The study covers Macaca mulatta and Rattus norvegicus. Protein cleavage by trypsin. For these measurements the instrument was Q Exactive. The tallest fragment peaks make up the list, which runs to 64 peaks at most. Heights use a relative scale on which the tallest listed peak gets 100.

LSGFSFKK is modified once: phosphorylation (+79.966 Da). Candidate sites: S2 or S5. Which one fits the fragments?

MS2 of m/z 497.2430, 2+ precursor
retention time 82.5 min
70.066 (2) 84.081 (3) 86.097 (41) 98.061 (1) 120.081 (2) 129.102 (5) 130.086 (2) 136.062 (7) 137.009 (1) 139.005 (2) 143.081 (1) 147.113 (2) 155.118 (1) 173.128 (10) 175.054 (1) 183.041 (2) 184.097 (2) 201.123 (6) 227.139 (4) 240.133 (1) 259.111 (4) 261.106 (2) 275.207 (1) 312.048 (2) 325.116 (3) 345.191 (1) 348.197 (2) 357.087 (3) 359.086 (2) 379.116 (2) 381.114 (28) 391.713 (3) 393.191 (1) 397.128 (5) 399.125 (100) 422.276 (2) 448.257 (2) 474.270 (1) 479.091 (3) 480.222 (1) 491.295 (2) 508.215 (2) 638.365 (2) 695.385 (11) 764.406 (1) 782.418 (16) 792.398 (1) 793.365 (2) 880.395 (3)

The residue carrying it is S5: LSGFS[Phospho]FKK. Modification at S5 explains b2 at 201.123 and y6 at 793.365; modification at S2 does not.

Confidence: almost certain, 99%
Ion assignments:
84.081,immonium K-NH3
86.097,immonium L/I
120.081,immonium F
129.102,y1-H2O
130.086,y1-NH3
147.113,y1
173.128,a2
201.123,b2
240.133,b3-H2O
275.207,y2
348.197,y6-H3PO4²⁺
391.713,y7-H3PO4²⁺
422.276,y3
448.257,parent-H3PO4²⁺
491.295,y4-H3PO4
638.365,y5-H3PO4
695.385,y6-H3PO4
782.418,y7-H3PO4
793.365,y6
880.395,y7